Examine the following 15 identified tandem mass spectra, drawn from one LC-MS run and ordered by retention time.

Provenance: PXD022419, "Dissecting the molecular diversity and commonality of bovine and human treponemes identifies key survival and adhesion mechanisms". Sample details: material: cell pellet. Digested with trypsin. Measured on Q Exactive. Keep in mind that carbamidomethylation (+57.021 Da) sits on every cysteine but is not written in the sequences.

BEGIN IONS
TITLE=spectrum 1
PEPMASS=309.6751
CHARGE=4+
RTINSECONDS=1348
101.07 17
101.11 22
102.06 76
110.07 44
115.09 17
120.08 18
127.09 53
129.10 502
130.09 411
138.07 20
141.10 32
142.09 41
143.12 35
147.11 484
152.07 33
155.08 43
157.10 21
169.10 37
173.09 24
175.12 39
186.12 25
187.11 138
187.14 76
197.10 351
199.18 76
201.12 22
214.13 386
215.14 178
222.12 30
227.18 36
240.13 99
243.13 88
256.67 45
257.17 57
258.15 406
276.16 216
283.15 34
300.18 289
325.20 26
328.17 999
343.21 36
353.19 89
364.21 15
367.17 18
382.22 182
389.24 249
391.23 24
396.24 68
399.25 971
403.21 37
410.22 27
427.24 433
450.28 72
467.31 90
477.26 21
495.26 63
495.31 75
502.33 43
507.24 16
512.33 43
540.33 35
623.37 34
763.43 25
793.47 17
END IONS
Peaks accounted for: 147.11 = y1 +K, 495.26 = y5, 623.37 = y6 +K, 793.47 = y8 +AV, 129.10 = y1-H2O, 130.09 = y1-NH3, 187.11 = a2, 101.11 = imm. K, 102.06 = imm. E, 110.07 = imm. H
Best hit: DVVEAVKGGPHK
ID confidence: fairly confident, 90%
Close rivals: none close
Modifications: none
Molecular formula: C54H90N16O17
Mass error: +3.5 ppm
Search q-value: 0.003
Neutral mass: 1234.671 Da
Further peaks fit a co-eluting peptide: GRNVLLEK, 3+, precursor 310.19. Ions: 214.13 = b2, 276.16 = y2, 328.17 = b3, 389.24 = y3, 427.24 = b4, 502.33 = y4, 540.33 = b5

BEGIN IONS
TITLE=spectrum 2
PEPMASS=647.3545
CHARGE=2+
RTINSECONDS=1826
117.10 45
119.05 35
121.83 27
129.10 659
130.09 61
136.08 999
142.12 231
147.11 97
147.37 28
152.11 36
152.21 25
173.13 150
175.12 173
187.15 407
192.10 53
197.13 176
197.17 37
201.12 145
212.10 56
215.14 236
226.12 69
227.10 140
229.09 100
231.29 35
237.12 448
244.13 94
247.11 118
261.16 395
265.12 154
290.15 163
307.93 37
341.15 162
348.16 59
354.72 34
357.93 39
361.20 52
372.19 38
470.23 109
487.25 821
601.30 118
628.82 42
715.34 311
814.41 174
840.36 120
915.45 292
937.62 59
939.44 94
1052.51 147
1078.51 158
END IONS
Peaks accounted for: 175.12 = y1 +R, 290.15 = y2 +D, 840.36 = y6, 939.44 = y7 +V, 1052.51 = y8 +L
Best hit: KILVFCKDDR
ID confidence: fairly confident, 90%
Close rivals: none close
Modifications: only the fixed ones
Molecular formula: C57H96N16O16S
Mass error: +2.6 ppm
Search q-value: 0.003
Neutral mass: 1292.694 Da
Further peaks fit a co-eluting peptide: ITYTVNNPENK, 2+, precursor 646.83. Ions: 147.11 = y1, 215.14 = b2, 261.16 = y2, 487.25 = y4, 601.30 = y5, 715.34 = y6, 814.41 = y7, 915.45 = y8, 1078.51 = y9

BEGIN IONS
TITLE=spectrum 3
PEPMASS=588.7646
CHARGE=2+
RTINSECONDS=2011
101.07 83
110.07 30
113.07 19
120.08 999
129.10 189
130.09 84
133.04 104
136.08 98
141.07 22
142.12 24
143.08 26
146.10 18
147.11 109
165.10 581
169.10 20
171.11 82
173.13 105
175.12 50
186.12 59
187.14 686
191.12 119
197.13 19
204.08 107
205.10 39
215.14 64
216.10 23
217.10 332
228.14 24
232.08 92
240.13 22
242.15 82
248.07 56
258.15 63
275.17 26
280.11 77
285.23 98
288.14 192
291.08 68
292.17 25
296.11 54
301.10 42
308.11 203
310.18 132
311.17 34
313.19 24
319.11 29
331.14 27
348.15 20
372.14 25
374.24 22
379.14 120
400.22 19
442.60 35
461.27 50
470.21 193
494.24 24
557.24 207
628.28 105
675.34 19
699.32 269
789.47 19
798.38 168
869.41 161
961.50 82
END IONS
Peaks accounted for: 147.11 = y1 +K, 310.18 = y2 +Y, 470.21 = y3 +C, 557.24 = y4 +S, 628.28 = y5 +A, 699.32 = y6 +A, 798.38 = y7 +V, 869.41 = y8 +A, 308.11 = b2 +FC, 379.14 = b3 +A, 129.10 = y1-H2O, 130.09 = y1-NH3, 292.17 = y2-H2O, 280.11 = a2, 143.08 = int(AA), 171.11 = int(AV), 204.08 = int(CA-CO), 232.08 = int(CA), 242.15 = int(AVA), 248.07 = int(SC), 301.10 = int(ASC-H2O), 313.19 = int(AVAA), 319.11 = int(ASC), 331.14 = int(CAV), 120.08 = imm. F, 133.04 = imm. C(cam), 136.08 = imm. Y
Best hit: FCAVAASCYK
ID confidence: confident, 99%
Close rivals: none close
Modifications: only the fixed ones
Molecular formula: C51H77N13O15S2
Mass error: +3.6 ppm
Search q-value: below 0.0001
Neutral mass: 1175.515 Da

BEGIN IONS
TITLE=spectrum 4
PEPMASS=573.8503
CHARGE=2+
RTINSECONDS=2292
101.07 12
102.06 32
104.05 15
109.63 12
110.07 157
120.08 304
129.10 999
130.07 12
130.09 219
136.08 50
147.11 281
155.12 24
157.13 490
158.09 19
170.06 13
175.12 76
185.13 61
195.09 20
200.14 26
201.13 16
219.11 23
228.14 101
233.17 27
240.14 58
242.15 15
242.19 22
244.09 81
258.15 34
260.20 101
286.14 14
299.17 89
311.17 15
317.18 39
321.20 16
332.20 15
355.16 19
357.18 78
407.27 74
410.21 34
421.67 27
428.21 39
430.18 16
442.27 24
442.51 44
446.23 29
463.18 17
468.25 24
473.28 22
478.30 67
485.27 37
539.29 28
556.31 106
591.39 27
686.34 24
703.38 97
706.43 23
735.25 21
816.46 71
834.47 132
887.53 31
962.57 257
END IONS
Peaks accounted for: 147.11 = y1 +K, 260.20 = y2 +I, 407.27 = y3 +F, 478.30 = y4 +A, 591.39 = y5 +I, 834.47 = y7 +EN, 962.57 = y8 +K, 185.13 = b2 +AI, 442.27 = b4 +KE, 556.31 = b5 +N, 129.10 = y1-H2O, 130.09 = y1-NH3, 242.19 = y2-H2O, 816.46 = y7-H2O, 473.28 = y8-NH3(2+), 539.29 = b5-NH3, 157.13 = a2, 200.14 = int(NI-CO), 219.11 = int(AF), 228.14 = int(NI), 240.14 = int(KE-H2O), 244.09 = int(EN), 258.15 = int(KE), 299.17 = int(NIA), 332.20 = int(IAF), 357.18 = int(ENI), 428.21 = int(ENIA), 485.27 = int(IKEN), 102.06 = imm. E, 120.08 = imm. F
Best hit: AIKENIAFIK
ID confidence: confident, 99%
Close rivals: none close
Modifications: none
Molecular formula: C54H91N13O14
Mass error: +4.5 ppm
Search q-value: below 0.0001
Neutral mass: 1145.686 Da

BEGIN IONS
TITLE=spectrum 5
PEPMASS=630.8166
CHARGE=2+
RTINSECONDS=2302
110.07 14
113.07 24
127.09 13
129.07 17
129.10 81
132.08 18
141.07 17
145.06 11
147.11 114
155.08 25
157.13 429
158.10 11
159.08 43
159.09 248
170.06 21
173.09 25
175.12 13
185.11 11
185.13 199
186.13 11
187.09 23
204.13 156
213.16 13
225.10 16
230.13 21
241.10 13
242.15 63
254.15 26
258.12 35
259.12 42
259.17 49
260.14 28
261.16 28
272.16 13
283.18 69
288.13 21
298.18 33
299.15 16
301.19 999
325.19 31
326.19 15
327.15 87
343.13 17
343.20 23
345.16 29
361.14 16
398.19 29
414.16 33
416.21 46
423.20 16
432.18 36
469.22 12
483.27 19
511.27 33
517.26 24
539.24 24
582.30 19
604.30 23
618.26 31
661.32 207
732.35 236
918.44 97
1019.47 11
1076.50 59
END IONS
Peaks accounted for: 147.11 = y1 +K, 204.13 = y2 +G, 301.19 = y3 +P, 416.21 = y4 +D, 517.26 = y5 +T, 604.30 = y6 +S, 661.32 = y7 +G, 732.35 = y8 +A, 918.44 = y9 +W, 1019.47 = y10 +T, 1076.50 = y11 +G, 185.13 = b2 +AL, 242.15 = b3 +G, 343.20 = b4 +T, 129.10 = y1-H2O, 186.13 = y2-H2O, 283.18 = y3-H2O, 325.19 = b4-H2O, 511.27 = b5-H2O, 582.30 = b6-H2O, 157.13 = a2, 127.09 = int(PG-CO), 129.07 = int(AG), 141.07 = int(GT-H2O), 145.06 = int(GS), 155.08 = int(PG), 159.08 = int(GT), 230.13 = int(WA-CO), 254.15 = int(LGT-H2O), 258.12 = int(WA), 260.14 = int(TW-CO), 272.16 = int(LGT), 288.13 = int(TW), 327.15 = int(GTW-H2O), 345.16 = int(GTW), 361.14 = int(GSTD), 159.09 = imm. W
Best hit: ALGTWAGSTDPGK
ID confidence: confident, 99%
Close rivals: none close
Modifications: none
Molecular formula: C55H85N15O19
Mass error: +3.2 ppm
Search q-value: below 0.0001
Neutral mass: 1259.619 Da

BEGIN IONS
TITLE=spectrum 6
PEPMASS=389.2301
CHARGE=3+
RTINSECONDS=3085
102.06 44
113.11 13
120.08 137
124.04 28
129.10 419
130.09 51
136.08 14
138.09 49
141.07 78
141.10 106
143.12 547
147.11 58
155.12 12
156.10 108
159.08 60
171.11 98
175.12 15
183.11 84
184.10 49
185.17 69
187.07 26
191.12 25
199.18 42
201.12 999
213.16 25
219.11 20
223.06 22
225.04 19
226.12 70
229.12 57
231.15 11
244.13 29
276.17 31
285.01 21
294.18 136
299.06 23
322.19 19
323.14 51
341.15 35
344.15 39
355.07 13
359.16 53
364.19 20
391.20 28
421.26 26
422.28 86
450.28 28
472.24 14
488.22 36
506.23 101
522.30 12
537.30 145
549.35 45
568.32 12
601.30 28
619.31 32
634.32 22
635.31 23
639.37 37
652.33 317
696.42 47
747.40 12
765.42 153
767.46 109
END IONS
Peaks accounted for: 147.11 = y1 +K, 450.28 = y3 +FR, 549.35 = y4 +V, 696.42 = y5 +F, 767.46 = y6 +A, 187.07 = b2 +GE, 129.10 = y1-H2O, 130.09 = y1-NH3, 159.08 = a2, 102.06 = imm. E, 120.08 = imm. F
Best hit: GELVAFVFRK
ID confidence: fairly confident, 85%
Close rivals: GELVAFVRFK [doubtful, 5%]
Modifications: none
Molecular formula: C56H88N14O13
Mass error: +2.5 ppm
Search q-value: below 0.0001
Neutral mass: 1164.668 Da

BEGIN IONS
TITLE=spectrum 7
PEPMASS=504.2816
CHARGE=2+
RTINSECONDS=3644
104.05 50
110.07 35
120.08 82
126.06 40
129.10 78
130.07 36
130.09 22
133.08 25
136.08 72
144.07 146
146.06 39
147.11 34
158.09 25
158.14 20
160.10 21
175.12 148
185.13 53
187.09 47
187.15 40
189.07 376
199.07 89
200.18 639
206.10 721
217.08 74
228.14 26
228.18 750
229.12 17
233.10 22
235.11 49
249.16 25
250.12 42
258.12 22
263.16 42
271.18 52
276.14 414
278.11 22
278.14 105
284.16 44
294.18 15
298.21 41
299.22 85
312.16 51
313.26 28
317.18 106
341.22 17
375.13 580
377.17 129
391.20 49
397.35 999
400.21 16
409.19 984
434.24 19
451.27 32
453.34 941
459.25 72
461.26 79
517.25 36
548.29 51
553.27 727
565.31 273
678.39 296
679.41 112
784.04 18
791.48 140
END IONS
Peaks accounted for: 175.12 = y1 +R, 451.27 = y3 +YL, 565.31 = y4 +N, 678.39 = y5 +L, 791.48 = y6 +L, 217.08 = b2 +DT, 158.09 = y1-NH3, 271.18 = y2-NH3, 434.24 = y3-NH3, 548.29 = y4-NH3, 199.07 = b2-H2O, 312.16 = b3-H2O, 136.08 = imm. Y
Best hit: DTLLNYLR
ID confidence: fairly confident, 90%
Close rivals: none close
Modifications: none
Molecular formula: C45H74N12O14
Mass error: +3.9 ppm
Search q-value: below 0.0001
Neutral mass: 1006.549 Da

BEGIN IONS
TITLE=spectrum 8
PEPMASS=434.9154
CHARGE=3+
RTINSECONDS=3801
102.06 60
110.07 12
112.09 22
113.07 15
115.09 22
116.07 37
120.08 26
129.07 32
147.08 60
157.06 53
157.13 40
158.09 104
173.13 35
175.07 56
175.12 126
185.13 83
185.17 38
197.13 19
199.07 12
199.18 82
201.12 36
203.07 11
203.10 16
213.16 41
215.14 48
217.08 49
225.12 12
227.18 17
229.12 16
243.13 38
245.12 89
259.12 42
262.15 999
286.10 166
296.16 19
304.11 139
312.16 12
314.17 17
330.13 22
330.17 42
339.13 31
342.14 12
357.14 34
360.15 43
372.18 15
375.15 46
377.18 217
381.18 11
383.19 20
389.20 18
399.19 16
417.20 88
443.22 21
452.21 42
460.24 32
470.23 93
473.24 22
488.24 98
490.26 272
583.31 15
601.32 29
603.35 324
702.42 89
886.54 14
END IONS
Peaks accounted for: 175.12 = y1 +R, 262.15 = y2 +S, 377.18 = y3 +D, 490.26 = y4 +L, 603.35 = y5 +L, 702.42 = y6 +V, 886.54 = y8 +AL, 175.07 = b2 +SS, 304.11 = b3 +E, 417.20 = b4 +I, 488.24 = b5 +A, 601.32 = b6 +L, 158.09 = y1-NH3, 245.12 = y2-NH3, 360.15 = y3-NH3, 473.24 = y4-NH3, 157.06 = b2-H2O, 286.10 = b3-H2O, 399.19 = b4-H2O, 470.23 = b5-H2O, 583.31 = b6-H2O, 147.08 = a2, 389.20 = a4, 460.24 = a5, 157.13 = int(IA-CO), 185.13 = int(IA), 185.17 = int(LV-CO), 199.07 = int(SE-H2O), 199.18 = int(LL-CO), 201.12 = int(LD-CO), 203.07 = int(DS), 213.16 = int(LV), 215.14 = int(EI-CO), 217.08 = int(SE), 225.12 = int(EI-H2O), 227.18 = int(LL), 229.12 = int(LD), 243.13 = int(EI), 296.16 = int(EIA-H2O), 312.16 = int(SEI-H2O), 314.17 = int(EIA), 330.17 = int(SEI), 102.06 = imm. E, 112.09 = imm. R-NH3
Best hit: SSEIALVLLDSR
ID confidence: confident, 99%
Close rivals: none close
Modifications: none
Molecular formula: C56H99N15O20
Mass error: +4.1 ppm
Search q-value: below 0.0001
Neutral mass: 1301.724 Da

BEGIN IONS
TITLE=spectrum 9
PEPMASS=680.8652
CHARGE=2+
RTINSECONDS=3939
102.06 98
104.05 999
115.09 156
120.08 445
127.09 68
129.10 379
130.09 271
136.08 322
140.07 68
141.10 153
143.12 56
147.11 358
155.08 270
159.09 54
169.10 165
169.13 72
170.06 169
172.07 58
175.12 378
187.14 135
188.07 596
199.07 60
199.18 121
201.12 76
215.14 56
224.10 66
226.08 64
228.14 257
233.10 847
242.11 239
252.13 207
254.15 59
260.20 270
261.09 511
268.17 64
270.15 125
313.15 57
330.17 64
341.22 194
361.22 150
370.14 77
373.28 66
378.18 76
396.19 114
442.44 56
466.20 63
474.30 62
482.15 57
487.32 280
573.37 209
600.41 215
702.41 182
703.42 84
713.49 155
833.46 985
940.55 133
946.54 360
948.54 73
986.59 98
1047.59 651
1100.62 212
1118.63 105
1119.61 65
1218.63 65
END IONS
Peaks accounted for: 147.11 = y1 +K, 260.20 = y2 +L, 373.28 = y3 +L, 487.32 = y4 +N, 600.41 = y5 +L, 713.49 = y6 +L, 986.59 = y9 +GSE, 1100.62 = y10 +N, 261.09 = b2 +ME, 129.10 = y1-H2O, 130.09 = y1-NH3, 233.10 = a2, 330.17 = int(SEL), 341.22 = int(LLN), 102.06 = imm. E, 104.05 = imm. M
Best hit: MENGSELLNLLK
ID confidence: confident, 99%
Close rivals: none close
Modifications: none
Molecular formula: C58H101N15O20S
Mass error: +6.6 ppm
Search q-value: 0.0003
Neutral mass: 1359.716 Da
Further peaks fit a co-eluting peptide: SGPATIMEVLSVR, 2+, precursor 680.37. Ions: 175.12 = y1, 242.11 = b3, 313.15 = b4, 361.22 = y3, 474.30 = y4, 573.37 = y5, 702.41 = y6, 833.46 = y7, 946.54 = y8, 1047.59 = y9, 1118.63 = y10

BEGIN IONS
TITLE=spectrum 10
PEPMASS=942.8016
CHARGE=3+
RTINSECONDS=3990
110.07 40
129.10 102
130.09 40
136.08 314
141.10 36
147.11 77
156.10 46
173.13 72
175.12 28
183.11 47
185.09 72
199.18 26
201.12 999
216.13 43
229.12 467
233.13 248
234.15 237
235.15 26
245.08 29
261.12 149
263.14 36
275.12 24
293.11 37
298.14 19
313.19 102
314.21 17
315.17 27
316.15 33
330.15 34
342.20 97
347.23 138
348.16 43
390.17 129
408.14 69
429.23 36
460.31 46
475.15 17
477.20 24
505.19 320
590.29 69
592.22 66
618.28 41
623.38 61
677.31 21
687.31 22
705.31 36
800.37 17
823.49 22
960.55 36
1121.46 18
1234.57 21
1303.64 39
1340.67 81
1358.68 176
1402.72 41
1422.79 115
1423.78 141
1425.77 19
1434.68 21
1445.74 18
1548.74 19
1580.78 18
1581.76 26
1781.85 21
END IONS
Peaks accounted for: 147.11 = y1 +K, 234.15 = y2 +S, 347.23 = y3 +I, 460.31 = y4 +I, 623.38 = y5 +Y, 823.49 = y7 +TV, 960.55 = y8 +H, 1580.78 = y13, 229.12 = b2 +DI, 342.20 = b3 +I, 429.23 = b4 +S, 1340.67 = b23(2+), 129.10 = y1-H2O, 130.09 = y1-NH3, 216.13 = y2-H2O, 1234.57 = y21-NH3(2+), 800.37 = b7-H2O, 201.12 = a2, 314.21 = a3, 185.09 = int(SP), 233.13 = int(PY-CO), 235.15 = int(VY-CO), 245.08 = int(ED), 261.12 = int(PY), 263.14 = int(VY), 293.11 = int(YE), 298.14 = int(DIS-H2O), 315.17 = int(SLN), 316.15 = int(DIS), 330.15 = int(SPY-H2O), 348.16 = int(SPY), 390.17 = int(PYE), 408.14 = int(YED), 477.20 = int(SPYE), 505.19 = int(PYED), 618.28 = int(PYEDI), 705.31 = int(PYEDIS), 110.07 = imm. H, 136.08 = imm. Y
Best hit: DIISPYEDISLNYNNDHTVYIISK
ID confidence: confident, 99%
Close rivals: none close
Modifications: none
Molecular formula: C127H192N30O43
Mass error: +2.5 ppm
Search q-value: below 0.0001
Neutral mass: 2825.383 Da

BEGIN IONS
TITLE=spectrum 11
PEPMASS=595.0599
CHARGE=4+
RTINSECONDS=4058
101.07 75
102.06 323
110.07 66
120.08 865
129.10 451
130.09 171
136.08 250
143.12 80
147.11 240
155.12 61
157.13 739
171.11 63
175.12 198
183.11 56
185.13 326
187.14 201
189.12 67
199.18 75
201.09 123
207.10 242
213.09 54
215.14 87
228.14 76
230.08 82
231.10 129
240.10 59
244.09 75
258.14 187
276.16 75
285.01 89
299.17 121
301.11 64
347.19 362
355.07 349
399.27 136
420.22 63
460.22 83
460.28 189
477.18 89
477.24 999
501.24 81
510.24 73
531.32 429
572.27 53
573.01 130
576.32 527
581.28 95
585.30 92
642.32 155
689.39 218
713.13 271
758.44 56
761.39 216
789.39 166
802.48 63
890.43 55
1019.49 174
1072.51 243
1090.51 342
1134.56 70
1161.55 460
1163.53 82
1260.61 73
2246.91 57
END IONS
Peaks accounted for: 147.11 = y1 +K, 276.16 = y2 +E, 347.19 = y3 +A, 460.28 = y4 +I, 531.32 = y5 +A, 758.44 = y7 +NI, 171.11 = b2 +VA, 585.30 = b5 +REE, 642.32 = b6 +G, 789.39 = b7 +F, 890.43 = b8 +T, 1019.49 = b9 +E, 510.24 = b9(2+), 1090.51 = b10 +A, 1161.55 = b11 +A, 581.28 = b11(2+), 1260.61 = b12 +V, 129.10 = y1-H2O, 130.09 = y1-NH3, 258.14 = y2-H2O, 501.24 = b9-H2O(2+), 1072.51 = b10-H2O, 572.27 = b11-H2O(2+), 143.12 = a2, 299.17 = int(NIA), 102.06 = imm. E, 120.08 = imm. F
Best hit: VAREEGFTEAAVVMENIAIAEK
ID confidence: confident, 99%
Close rivals: none close
Modifications: none
Molecular formula: C103H169N27O35S
Mass error: +4.6 ppm
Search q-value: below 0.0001
Neutral mass: 2376.210 Da

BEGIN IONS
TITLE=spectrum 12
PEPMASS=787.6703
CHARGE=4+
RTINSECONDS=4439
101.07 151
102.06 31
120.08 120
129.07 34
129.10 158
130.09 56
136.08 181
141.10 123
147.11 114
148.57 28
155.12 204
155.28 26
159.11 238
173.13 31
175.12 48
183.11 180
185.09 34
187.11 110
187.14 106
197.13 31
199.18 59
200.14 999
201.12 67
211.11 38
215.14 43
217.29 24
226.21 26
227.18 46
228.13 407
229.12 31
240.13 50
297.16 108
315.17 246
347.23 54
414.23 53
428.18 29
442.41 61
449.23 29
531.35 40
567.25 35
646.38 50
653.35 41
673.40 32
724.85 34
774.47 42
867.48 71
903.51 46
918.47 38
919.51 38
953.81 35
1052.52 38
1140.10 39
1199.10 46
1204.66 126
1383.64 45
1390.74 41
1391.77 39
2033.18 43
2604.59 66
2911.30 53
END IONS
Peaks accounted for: 147.11 = y1 +K, 347.23 = y3 +SL, 531.35 = y5 +LA, 646.38 = y6 +D, 774.47 = y7 +K, 903.51 = y8 +E, 1140.10 = y21(2+), 228.13 = b2 +NI, 315.17 = b3 +S, 414.23 = b4 +V, 129.10 = y1-H2O, 130.09 = y1-NH3, 201.12 = y4-NH3(2+), 211.11 = b2-NH3, 297.16 = b3-H2O, 200.14 = a2, 159.11 = int(SV-CO), 187.11 = int(SV), 187.14 = int(TL-CO), 197.13 = int(TL-H2O), 215.14 = int(TL), 229.12 = int(ID), 101.07 = imm. Q, 102.06 = imm. E
Best hit: NISVQVIDDDKGCTLVSVSTLEKDLASLK
ID confidence: fairly confident, 90%
Close rivals: none close
Modifications: only the fixed ones
Molecular formula: C134H231N35O49S
Mass error: +4.5 ppm
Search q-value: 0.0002
Neutral mass: 3146.652 Da

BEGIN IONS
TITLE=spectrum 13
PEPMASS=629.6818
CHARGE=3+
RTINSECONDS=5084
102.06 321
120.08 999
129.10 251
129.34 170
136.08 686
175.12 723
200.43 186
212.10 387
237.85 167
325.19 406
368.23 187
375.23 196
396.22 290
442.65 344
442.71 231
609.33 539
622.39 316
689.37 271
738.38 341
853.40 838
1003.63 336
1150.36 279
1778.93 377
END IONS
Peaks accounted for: 175.12 = y1 +R, 375.23 = y3 +SL, 609.33 = y5 +SF, 738.38 = y6 +E, 853.40 = y7 +D, 396.22 = b4, 622.39 = b6 +LL, 368.23 = a4, 212.10 = int(PN), 325.19 = int(PNI), 102.06 = imm. E, 120.08 = imm. F
Best hit: APNILLIDALDESFSLR
ID confidence: fairly confident, 90%
Close rivals: none close
Modifications: none
Molecular formula: C85H139N21O27
Mass error: +4.6 ppm
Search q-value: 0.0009
Neutral mass: 1886.024 Da

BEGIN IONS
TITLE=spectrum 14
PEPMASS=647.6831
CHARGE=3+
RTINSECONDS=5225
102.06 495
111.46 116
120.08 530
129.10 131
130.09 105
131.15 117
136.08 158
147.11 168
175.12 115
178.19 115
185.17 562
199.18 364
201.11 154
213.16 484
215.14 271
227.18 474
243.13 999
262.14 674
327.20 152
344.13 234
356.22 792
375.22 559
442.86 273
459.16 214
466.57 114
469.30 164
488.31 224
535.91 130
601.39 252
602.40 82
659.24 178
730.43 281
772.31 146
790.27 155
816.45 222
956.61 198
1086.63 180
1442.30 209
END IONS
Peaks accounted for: 147.11 = y1 +K, 262.14 = y2 +D, 375.22 = y3 +I, 488.31 = y4 +L, 601.39 = y5 +L, 730.43 = y6 +E, 956.61 = y8 +II, 213.16 = b2 +VI, 327.20 = b3 +N, 129.10 = y1-H2O, 130.09 = y1-NH3, 185.17 = a2, 344.13 = int(PMD), 356.22 = int(EII), 459.16 = int(PMDD), 469.30 = int(IIEL), 659.24 = int(PMDDAE), 102.06 = imm. E
Best hit: VINPMDDAEIIELLIDK
ID confidence: confident, 99%
Close rivals: none close
Modifications: none
Molecular formula: C86H145N19O29S
Mass error: +5.1 ppm
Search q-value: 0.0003
Neutral mass: 1940.027 Da

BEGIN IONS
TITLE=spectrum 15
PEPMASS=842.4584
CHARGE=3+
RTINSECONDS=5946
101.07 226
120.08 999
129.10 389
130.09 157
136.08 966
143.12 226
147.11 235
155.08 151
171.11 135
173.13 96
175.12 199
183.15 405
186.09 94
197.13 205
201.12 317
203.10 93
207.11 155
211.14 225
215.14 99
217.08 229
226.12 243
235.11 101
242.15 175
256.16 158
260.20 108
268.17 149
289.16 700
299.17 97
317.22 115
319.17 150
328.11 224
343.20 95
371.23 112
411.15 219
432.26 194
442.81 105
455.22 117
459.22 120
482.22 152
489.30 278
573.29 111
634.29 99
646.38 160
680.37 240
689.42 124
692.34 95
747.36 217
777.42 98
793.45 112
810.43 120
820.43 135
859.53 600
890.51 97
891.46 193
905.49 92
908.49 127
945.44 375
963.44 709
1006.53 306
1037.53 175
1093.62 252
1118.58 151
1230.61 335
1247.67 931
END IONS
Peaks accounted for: 147.11 = y1 +K, 260.20 = y2 +L, 489.30 = y4 +TQ, 689.42 = y6 +SI, 859.53 = y8 +GL, 1093.62 = y10 +YA, 634.29 = b6, 747.36 = b7 +I, 963.44 = b9 +DT, 482.22 = b9(2+), 129.10 = y1-H2O, 130.09 = y1-NH3, 371.23 = y3-NH3, 235.11 = b5-H2O(2+), 945.44 = b9-H2O, 1230.61 = b12-H2O, 242.15 = int(AGL), 343.20 = int(ITQ), 101.07 = imm. Q, 120.08 = imm. F, 136.08 = imm. Y
Best hit: DGADKFIDTIATAIYAGLSITQLK
ID confidence: fairly confident, 90%
Close rivals: none close
Modifications: none
Molecular formula: C114H185N27O37
Mass error: +4.3 ppm
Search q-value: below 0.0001
Neutral mass: 2524.353 Da